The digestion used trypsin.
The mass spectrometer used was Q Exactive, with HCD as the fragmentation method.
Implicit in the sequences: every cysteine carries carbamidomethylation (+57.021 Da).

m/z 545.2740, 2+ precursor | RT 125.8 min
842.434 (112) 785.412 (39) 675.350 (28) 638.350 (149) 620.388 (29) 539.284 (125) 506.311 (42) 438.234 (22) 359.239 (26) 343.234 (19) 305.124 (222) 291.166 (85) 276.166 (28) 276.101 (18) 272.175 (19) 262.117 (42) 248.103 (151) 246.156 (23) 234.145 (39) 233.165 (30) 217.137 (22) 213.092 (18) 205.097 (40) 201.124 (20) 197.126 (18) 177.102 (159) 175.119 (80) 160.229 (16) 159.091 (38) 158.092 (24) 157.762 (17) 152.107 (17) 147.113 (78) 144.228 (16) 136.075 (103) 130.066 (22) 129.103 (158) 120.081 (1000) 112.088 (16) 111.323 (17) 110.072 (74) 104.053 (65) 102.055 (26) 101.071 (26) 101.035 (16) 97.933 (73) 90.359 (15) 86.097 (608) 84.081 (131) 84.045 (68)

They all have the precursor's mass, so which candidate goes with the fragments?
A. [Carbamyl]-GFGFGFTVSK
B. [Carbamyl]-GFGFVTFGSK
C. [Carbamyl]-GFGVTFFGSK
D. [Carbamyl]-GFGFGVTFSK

(B)

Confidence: fairly confident
Annotated peaks:
84.08 imm(K-NH3)
101.04 b1
120.08 imm(F)
129.10 y1-H2O
147.11 y1
177.10 int FG-CO
201.12 int VT
205.10 int FG
234.15 y2
248.10 b2
291.17 y3
305.12 b3
438.23 y4
539.28 y5
638.35 y6
785.41 y7
842.43 y8